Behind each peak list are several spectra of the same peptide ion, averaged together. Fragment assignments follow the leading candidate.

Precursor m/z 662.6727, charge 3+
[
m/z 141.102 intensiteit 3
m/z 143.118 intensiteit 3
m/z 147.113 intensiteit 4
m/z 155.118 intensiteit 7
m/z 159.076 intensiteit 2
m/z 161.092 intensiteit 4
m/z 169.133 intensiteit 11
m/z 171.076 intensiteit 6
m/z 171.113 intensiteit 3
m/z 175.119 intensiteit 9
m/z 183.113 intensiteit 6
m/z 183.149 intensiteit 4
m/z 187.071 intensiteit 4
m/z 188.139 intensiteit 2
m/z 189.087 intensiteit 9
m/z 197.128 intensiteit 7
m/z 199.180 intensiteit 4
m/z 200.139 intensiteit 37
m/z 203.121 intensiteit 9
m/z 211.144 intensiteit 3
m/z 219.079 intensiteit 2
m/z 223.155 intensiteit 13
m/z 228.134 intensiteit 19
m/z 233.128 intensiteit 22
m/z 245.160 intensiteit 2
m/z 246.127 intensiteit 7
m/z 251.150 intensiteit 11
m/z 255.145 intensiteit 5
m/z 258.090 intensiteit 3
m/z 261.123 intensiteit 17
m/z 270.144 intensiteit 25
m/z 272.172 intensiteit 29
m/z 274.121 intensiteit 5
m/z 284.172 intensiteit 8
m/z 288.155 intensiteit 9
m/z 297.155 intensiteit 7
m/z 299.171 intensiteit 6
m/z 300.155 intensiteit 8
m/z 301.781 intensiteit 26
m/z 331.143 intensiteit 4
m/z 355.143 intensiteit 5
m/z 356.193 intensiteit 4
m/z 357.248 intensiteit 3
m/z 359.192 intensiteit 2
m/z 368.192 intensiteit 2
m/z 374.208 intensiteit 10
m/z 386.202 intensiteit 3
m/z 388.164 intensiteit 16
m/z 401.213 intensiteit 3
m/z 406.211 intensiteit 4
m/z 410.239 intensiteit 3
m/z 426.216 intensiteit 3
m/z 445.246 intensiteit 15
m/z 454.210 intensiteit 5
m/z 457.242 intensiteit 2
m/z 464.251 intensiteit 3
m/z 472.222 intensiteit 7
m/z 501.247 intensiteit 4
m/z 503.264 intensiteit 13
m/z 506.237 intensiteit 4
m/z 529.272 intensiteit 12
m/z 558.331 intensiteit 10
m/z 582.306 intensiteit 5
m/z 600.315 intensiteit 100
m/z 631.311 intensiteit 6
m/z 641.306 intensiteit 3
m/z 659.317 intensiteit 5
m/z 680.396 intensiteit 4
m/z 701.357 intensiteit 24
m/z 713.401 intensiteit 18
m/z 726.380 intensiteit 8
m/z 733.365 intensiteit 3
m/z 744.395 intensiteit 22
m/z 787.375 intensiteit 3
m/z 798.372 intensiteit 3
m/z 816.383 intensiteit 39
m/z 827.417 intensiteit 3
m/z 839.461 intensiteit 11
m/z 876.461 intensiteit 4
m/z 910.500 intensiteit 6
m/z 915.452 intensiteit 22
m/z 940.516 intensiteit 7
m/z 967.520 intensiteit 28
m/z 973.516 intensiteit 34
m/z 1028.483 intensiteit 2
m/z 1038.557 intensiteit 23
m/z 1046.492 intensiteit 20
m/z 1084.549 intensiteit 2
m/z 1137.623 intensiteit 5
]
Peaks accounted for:
* 175.119 = y1
* 272.172 = y2
* 401.213 = y3
* 529.272 = y4
* 600.315 = y5
* 701.357 = y6
* 816.383 = y7
* 915.452 = y8
* 1046.492 = y9
* 374.208 = b3
* 445.246 = b4
* 558.331 = b5
* 744.395 = b7
* 940.516 = b9
* 255.145 = y2-NH3
* 798.372 = y7-H2O
* 1028.483 = y9-H2O
* 680.396 = b7-CH4SO
* 726.380 = b7-H2O
* 199.180 = a2
* 300.155 = internal IGE
First choice: LLM(ox)AIGEPVMVDTAQEPR
Confidence: 99%
Protein match: Serine/threonine kinase YeaG (yeaG, P0ACY3); Position in protein: 42-59; Species: Escherichia coli

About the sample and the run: Organism(s): Escherichia coli. MS2 fragmentation method: HCD.